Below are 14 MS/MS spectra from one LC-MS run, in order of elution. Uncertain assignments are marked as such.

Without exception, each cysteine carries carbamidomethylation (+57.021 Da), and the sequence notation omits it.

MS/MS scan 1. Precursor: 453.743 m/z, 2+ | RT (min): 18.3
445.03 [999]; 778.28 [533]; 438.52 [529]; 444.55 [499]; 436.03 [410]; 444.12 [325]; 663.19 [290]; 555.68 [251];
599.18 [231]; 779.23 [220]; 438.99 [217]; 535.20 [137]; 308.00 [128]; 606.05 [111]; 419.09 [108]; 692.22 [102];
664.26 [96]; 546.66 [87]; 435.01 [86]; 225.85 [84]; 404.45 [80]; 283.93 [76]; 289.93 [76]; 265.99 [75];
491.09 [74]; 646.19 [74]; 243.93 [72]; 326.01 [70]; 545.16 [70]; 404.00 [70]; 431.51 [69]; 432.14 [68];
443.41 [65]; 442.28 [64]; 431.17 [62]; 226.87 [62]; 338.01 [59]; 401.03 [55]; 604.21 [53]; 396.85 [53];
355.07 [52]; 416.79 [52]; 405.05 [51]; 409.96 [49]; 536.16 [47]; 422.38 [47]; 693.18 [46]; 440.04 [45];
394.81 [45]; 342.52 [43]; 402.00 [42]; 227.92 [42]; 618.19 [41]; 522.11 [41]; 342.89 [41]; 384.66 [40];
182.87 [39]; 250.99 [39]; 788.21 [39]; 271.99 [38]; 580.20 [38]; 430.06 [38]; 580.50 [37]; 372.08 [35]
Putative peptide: KDQVFNR
Reliability: likely
Other candidates: none
Fragment assignments: 225.85: b2-H2O; 243.93: b2; 271.99: y2-NH3; 355.07: b3-NH3; 372.08: b3; 419.09: y3-NH3; 436.03: y3; 445.03: p-H2O^2; 535.20: y4; 536.16: y4 13C; 618.19: b5; 646.19: y5-NH3; 663.19: y5; 664.26: y5 13C; 778.28: y6; 779.23: y6 13C

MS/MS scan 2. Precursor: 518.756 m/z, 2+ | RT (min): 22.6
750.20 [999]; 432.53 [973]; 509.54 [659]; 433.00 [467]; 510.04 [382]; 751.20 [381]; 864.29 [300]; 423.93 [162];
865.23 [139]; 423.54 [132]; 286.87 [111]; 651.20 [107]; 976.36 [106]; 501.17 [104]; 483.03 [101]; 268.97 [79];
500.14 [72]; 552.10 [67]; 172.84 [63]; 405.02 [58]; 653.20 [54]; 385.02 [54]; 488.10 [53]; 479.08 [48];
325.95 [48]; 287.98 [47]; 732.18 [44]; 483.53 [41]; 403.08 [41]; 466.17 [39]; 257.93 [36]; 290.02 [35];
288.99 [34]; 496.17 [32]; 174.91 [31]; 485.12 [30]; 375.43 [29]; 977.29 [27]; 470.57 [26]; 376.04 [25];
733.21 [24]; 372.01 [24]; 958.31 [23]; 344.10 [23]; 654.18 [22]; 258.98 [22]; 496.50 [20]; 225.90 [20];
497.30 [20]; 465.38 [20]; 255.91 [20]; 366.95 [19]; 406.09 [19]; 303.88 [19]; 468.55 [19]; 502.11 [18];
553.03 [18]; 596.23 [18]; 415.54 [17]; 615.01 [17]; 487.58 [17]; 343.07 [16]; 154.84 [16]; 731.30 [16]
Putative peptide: unknown

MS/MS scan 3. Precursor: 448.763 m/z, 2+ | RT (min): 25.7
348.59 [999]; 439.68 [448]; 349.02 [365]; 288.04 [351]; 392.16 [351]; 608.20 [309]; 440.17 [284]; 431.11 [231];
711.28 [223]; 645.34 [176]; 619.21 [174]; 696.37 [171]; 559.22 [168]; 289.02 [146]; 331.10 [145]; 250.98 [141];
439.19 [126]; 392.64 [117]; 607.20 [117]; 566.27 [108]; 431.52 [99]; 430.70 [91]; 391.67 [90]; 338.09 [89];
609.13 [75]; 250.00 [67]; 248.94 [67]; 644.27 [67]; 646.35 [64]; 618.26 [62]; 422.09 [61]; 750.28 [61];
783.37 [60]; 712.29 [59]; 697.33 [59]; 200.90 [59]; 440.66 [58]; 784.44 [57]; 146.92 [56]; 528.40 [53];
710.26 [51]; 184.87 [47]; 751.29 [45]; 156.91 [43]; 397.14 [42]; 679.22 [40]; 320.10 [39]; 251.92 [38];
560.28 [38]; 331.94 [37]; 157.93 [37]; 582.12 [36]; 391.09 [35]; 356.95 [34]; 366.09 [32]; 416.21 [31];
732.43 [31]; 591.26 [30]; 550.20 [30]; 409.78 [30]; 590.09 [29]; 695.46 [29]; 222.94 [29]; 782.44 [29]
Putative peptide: LSHLDLAK
Reliability: likely
Other candidates: none
Fragment assignments: 146.92: y1; 320.10: b3-H2O; 331.10: y3; 338.09: b3; 348.59: y6^2; 392.16: y7^2; 439.68: p-H2O^2; 559.22: y5; 560.28: y5 13C; 566.27: b5; 696.37: y6; 697.33: y6 13C; 732.43: b7-H2O; 750.28: b7; 783.37: y7

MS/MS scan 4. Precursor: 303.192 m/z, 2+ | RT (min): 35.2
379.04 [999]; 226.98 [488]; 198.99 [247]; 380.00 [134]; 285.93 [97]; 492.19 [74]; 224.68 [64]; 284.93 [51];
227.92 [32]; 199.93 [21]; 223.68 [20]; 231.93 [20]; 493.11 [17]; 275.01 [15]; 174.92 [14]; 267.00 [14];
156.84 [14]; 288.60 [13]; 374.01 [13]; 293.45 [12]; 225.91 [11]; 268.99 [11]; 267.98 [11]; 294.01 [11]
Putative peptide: none found

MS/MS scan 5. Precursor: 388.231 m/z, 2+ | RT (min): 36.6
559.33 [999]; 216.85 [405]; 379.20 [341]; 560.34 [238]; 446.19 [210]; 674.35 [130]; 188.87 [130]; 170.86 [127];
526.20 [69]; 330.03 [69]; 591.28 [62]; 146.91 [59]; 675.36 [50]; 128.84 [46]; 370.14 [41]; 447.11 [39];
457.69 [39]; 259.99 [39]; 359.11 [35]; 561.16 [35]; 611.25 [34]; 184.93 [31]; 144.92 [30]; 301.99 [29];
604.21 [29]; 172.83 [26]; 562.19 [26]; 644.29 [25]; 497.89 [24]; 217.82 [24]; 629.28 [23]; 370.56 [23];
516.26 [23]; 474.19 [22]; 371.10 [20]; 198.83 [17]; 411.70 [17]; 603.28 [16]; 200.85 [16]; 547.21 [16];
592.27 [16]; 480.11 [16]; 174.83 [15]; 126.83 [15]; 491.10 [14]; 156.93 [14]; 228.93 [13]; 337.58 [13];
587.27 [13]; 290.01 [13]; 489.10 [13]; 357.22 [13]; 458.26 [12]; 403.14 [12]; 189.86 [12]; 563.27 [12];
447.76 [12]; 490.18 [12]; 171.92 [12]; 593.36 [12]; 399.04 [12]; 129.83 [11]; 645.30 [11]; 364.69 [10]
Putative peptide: TDLSVLK
Reliability: probable
Other candidates: none
Mods: none
Chemical formula: C34H62N8O12
Fragment assignments: 146.91: y1; 188.87: a2; 216.85: b2; 259.99: y2; 301.99: a3; 330.03: b3; 359.11: y3; 379.20: p-H2O^2; 446.19: y4; 447.11: y4 13C; 516.26: b5; 559.33: y5; 560.34: y5 13C; 611.25: b6-H2O; 629.28: b6; 674.35: y6; 675.36: y6 13C

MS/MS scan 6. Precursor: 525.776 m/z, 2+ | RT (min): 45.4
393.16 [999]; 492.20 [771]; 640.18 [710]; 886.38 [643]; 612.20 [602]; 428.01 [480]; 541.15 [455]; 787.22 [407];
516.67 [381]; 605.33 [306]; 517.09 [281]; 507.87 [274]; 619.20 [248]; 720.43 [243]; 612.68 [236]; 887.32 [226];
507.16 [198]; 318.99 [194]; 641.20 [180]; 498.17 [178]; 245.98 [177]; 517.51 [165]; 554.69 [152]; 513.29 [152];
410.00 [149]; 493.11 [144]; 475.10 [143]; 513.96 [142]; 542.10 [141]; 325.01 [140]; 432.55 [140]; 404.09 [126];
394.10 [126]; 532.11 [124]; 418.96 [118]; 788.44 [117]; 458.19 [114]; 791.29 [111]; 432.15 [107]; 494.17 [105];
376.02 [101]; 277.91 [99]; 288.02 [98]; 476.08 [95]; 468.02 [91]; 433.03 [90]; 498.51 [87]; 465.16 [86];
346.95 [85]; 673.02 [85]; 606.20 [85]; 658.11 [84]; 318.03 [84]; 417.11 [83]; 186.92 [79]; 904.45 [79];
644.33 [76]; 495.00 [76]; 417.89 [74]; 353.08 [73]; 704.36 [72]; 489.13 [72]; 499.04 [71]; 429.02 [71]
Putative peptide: EGGSDIVFVK
Reliability: confident
Other candidates: none
Mods: none
Chemical formula: C47H75N11O16
Fragment assignments: 186.92: b2; 245.98: y2; 393.16: y3; 394.10: y3 13C; 428.01: b5-H2O; 429.02: b5-H2O 13C; 492.20: y4; 493.11: y4 13C; 516.67: p-H2O^2; 541.15: b6-H2O; 542.10: b6-H2O 13C; 605.33: y5; 606.20: y5 13C; 640.18: b7-H2O; 641.20: b7-H2O 13C; 720.43: y6; 787.22: b8-H2O; 886.38: b9-H2O; 887.32: b9-H2O 13C

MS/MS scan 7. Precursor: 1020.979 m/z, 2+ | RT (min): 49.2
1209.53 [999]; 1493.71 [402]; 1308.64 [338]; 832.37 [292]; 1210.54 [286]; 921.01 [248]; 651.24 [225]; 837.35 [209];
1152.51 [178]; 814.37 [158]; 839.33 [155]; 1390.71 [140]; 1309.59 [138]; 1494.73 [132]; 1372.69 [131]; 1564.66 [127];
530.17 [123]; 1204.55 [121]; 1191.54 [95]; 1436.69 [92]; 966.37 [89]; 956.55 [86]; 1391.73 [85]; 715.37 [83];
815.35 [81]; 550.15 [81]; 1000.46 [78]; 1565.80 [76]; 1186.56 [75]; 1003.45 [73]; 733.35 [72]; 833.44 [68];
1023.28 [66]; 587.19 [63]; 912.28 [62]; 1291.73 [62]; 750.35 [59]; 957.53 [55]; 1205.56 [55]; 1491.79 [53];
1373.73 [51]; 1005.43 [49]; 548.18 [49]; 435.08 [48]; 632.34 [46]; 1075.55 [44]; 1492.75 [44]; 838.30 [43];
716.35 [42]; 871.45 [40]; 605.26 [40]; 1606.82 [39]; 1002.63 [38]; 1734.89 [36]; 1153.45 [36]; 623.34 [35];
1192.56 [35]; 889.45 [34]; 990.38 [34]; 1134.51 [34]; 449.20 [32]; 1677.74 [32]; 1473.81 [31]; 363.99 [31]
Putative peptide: no reliable match

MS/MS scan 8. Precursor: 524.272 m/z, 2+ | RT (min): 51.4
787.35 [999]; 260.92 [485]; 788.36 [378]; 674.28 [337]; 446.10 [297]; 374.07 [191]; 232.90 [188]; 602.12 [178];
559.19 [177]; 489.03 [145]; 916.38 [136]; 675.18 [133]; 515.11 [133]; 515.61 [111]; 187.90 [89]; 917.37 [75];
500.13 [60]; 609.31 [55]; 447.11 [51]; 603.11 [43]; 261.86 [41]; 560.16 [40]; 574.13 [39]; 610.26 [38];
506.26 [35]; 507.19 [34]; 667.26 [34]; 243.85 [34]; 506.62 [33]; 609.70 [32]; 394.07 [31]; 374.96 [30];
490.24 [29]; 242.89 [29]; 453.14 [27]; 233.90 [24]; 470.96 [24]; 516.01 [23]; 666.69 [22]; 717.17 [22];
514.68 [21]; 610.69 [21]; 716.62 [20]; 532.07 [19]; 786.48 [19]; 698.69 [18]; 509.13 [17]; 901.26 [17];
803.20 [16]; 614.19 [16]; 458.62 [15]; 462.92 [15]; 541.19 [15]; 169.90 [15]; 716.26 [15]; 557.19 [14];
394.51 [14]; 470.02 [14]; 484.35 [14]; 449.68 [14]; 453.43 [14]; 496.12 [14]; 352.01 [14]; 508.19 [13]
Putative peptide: MELDIPTTK
Reliability: probable
Other candidates: none
Mods: none
Chemical formula: C45H78N10O16S
Fragment assignments: 232.90: a2; 242.89: b2-H2O; 260.92: b2; 374.07: b3; 374.96: b3 13C; 394.07: y7^2; 446.10: y4; 447.11: y4 13C; 470.96: b4-H2O; 489.03: b4; 515.11: p-H2O^2; 559.19: y5; 560.16: y5 13C; 574.13: a5; 602.12: b5; 603.11: b5 13C; 674.28: y6; 675.18: y6 13C; 787.35: y7; 788.36: y7 13C; 901.26: b8; 916.38: y8; 917.37: y8 13C

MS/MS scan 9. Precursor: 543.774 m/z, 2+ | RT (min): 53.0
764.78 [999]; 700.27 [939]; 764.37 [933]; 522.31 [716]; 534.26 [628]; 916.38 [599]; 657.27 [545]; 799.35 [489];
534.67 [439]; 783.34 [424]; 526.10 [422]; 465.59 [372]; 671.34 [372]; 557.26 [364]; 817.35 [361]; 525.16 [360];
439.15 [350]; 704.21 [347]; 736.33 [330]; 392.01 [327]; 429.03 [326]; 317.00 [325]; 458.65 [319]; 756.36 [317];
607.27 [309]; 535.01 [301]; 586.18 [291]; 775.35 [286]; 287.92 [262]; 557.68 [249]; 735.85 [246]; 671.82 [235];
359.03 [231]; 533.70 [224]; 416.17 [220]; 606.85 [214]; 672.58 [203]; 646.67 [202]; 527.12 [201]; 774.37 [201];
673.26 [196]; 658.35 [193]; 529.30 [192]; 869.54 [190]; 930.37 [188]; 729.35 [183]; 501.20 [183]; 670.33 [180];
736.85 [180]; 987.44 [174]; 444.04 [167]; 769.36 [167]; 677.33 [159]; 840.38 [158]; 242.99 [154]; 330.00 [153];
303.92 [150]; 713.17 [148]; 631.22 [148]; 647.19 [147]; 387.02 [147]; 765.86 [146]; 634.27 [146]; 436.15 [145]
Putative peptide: VGMVNFTYR
Reliability: probable
Other candidates: none
Mods: none
Chemical formula: C49H75N13O13S
Fragment assignments: 287.92: b3; 387.02: b4; 439.15: y3; 465.59: y7^2; 501.20: b5; 534.67: p-H2O^2; 586.18: y4; 631.22: b6-NH3; 700.27: y5; 799.35: y6; 930.37: y7; 987.44: y8

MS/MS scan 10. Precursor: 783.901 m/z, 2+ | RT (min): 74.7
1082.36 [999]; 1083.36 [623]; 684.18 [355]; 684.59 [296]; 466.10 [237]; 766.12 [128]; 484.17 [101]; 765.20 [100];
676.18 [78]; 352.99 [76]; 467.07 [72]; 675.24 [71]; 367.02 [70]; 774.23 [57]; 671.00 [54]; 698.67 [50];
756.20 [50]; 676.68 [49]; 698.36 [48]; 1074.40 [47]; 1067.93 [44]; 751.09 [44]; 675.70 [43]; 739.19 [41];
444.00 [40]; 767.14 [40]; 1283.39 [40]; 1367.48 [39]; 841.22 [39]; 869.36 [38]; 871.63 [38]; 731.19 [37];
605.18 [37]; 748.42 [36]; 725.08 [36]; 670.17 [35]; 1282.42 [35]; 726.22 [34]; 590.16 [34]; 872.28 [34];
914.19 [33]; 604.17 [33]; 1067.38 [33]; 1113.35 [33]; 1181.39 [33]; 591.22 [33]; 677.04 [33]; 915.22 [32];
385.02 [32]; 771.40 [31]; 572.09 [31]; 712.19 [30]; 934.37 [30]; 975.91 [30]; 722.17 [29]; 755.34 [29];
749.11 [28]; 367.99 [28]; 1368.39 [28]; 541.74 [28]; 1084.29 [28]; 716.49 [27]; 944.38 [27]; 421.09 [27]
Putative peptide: none found

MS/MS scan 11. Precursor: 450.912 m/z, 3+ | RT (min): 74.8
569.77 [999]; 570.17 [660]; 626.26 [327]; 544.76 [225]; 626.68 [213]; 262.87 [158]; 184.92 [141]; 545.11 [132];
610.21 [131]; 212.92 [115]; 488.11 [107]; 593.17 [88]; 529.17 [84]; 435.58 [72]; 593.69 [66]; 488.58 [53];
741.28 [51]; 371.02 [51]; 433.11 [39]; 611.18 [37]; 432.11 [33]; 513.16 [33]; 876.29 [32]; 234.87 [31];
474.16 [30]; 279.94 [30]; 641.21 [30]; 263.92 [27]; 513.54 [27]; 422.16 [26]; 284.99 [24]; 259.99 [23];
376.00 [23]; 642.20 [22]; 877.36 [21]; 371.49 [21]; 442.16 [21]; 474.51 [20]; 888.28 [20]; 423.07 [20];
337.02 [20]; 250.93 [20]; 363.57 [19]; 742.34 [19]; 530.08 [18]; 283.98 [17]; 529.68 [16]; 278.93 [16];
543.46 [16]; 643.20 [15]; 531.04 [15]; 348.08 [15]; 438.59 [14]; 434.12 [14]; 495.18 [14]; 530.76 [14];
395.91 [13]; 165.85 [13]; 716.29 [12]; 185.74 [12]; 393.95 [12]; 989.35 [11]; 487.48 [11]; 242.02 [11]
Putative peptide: none found

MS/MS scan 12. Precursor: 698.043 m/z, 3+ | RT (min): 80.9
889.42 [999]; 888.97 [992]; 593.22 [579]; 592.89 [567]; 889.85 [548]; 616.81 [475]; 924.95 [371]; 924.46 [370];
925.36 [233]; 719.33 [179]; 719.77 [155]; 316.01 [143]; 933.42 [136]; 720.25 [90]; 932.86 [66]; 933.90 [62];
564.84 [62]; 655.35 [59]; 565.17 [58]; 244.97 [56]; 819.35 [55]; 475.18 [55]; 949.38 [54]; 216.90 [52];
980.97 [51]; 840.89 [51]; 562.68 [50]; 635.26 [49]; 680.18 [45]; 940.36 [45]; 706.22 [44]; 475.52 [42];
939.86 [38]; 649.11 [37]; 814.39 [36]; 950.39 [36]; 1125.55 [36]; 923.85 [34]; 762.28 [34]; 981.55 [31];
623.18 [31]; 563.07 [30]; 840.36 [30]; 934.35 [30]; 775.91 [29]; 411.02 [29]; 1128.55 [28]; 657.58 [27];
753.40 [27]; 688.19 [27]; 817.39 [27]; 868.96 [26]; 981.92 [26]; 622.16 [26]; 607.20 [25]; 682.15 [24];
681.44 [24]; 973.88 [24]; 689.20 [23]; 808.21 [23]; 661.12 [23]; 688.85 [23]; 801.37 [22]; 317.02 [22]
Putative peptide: MLAPEIPPDWKPLVEQTK
Reliability: confident
Other candidates: none
Mods: none
Chemical formula: C97H154N22O27S
Fragment assignments: 244.97: b2; 316.01: b3; 564.84: y9^2; 593.22: y15^3; 616.81: y16^3; 655.35: b6; 688.19: b12^2; 719.33: y12^2; 775.91: y13^2; 814.39: y7; 840.36: y14^2; 889.42: y15^2; 924.95: y16^2; 980.97: y17^2; 1128.55: y9

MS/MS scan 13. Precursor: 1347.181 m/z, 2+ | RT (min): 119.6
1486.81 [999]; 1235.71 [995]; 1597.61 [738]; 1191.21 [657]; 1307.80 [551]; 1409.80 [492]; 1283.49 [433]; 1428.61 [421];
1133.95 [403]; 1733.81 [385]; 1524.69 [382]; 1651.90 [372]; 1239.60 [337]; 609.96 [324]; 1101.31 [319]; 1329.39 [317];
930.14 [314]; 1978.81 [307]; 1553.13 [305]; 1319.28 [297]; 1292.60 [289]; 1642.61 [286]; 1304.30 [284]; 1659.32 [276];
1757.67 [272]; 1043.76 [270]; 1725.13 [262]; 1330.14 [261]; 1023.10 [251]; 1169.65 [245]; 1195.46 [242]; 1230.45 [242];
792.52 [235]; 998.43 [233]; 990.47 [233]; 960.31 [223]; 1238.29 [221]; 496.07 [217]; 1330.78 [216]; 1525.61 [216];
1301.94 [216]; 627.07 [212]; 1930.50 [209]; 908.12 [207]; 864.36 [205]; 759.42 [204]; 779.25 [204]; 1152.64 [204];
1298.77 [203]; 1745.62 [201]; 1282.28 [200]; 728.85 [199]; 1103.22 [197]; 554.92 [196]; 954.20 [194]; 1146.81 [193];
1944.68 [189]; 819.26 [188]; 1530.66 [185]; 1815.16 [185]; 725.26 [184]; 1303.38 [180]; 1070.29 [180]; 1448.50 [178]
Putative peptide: no peptide assigned

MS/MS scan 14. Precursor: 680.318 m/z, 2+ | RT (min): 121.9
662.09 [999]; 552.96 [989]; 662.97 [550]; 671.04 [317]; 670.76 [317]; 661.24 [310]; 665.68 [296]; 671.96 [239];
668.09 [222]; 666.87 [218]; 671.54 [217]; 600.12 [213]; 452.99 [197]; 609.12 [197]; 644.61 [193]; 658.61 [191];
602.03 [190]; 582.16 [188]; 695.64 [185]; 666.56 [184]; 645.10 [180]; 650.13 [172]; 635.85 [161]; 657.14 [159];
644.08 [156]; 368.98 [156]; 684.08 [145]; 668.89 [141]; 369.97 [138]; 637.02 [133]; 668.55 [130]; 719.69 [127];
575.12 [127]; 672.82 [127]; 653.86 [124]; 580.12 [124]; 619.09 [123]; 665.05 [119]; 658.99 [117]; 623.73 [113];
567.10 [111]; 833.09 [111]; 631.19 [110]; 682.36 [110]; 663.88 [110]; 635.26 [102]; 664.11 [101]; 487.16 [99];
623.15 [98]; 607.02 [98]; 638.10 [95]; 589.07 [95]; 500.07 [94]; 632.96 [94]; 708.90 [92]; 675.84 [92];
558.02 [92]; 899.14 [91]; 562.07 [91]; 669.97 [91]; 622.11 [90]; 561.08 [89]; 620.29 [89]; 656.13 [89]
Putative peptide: unassigned

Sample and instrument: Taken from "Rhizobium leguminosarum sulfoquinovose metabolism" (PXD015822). Sample from Rhizobium cf. leguminosarum. Experimental condition: material: whole cell lysate; treatment: sulfoquinovose. Digestion protease: trypsin. The fragmentation method was CID, and the measurements were made on LTQ Orbitrap Elite. Fragments were measured at unit resolution, so match them within 0.5 m/z.